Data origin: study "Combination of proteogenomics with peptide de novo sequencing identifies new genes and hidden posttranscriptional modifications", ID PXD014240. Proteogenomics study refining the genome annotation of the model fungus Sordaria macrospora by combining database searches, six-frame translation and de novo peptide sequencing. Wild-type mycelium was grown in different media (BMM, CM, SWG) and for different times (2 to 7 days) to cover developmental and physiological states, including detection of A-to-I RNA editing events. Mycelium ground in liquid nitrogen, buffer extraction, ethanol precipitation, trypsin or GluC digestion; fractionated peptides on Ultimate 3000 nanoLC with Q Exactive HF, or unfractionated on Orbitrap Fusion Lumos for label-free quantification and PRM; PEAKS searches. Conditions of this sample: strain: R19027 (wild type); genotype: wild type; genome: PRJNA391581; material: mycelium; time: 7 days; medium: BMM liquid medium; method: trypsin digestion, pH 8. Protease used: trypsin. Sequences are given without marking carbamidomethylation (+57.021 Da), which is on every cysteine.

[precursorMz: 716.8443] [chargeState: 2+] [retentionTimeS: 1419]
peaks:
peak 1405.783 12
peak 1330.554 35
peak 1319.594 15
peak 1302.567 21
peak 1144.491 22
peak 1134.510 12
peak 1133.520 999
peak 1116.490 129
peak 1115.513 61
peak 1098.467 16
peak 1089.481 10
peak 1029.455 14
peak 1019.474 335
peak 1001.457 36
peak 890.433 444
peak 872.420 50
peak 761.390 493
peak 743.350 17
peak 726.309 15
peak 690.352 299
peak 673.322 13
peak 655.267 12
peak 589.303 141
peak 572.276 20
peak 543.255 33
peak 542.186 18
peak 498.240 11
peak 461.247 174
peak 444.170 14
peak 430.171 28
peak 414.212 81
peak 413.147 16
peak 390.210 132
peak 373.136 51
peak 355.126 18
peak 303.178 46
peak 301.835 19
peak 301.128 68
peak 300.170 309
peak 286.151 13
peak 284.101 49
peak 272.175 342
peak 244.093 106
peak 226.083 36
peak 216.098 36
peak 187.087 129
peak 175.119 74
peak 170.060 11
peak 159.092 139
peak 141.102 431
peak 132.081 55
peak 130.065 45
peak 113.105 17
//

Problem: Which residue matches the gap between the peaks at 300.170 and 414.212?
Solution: The interval measures 114.042 and matches asparagine (N), residue mass 114.043.

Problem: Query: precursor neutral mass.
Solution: The neutral mass is 1431.674 Da, from (m/z − 1.00728) × 2.

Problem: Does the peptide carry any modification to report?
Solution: None.

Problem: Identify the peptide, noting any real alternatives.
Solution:
- LWNEEATQASQR (confidence 0.99)

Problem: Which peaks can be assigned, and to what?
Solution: 175.119 y1+, 303.178 y2+, 390.210 y3+, 461.247 y4+, 589.303 y5+, 690.352 y6+, 761.390 y7+, 890.433 y8+, 1019.474 y9+, 1133.520 y10+, 1319.594 y11+, 300.170 b2+, 414.212 b3+, 543.255 b4+, 286.151 y2-NH3+, 572.276 y5-NH3+, 673.322 y6-NH3+, 872.420 y8-H2O+, 1001.457 y9-H2O+, 1115.513 y10-H2O+, 1116.490 y10-NH3+, 1302.567 y11-NH3+, 655.267 b5-NH3+, 726.309 b6-NH3+, 272.175 a2+, 216.098 SQ internal, 226.083 NE-H2O internal, 244.093 NE internal, 301.128 WN internal, 355.126 NEE-H2O internal, 373.136 NEE internal, 430.171 WNE internal, 444.170 NEEA internal, 159.092 immonium W